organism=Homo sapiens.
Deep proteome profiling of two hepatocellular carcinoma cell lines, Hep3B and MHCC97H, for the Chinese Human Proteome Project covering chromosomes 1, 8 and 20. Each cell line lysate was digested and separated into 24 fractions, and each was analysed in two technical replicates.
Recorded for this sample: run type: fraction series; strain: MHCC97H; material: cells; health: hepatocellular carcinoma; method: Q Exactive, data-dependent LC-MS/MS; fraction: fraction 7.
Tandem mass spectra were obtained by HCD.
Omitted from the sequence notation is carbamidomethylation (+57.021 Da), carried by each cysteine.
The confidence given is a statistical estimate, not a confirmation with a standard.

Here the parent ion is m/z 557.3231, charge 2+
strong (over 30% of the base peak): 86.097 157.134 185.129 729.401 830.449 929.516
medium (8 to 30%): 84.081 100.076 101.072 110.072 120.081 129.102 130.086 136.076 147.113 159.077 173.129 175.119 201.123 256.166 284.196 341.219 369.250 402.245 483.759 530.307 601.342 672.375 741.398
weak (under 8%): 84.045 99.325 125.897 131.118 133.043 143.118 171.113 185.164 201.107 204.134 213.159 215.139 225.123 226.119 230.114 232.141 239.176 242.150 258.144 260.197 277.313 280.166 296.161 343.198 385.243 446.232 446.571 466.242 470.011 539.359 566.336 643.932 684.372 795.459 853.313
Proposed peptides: {"ALVTGAAQGIGR": 0.99}
Modified residues: none; Bond coverage: 9 of 11; Observed mass: 1112.632 Da
Explained peaks:
- imm Q-NH3, 84.045
- imm L/I, 86.097
- imm Q, 101.072
- int(GI-CO), 143.118
- a2, 157.134
- int(TG), 159.077
- int(GI), 171.113
- int(VT-CO), 173.129
- y1, 175.119
- b2, 185.129
- int(LV-CO), 185.164
- int(VT), 201.123
- int(LV), 213.159
- int(TGA), 230.114
- y2, 232.141
- int(VTG), 258.144
- b3, 284.196
- b4, 385.243
- y4, 402.245
- y5, 530.307
- b7-H2O, 566.336
- y6, 601.342
- y7, 672.375
- y8, 729.401
- y9, 830.449
- y10, 929.516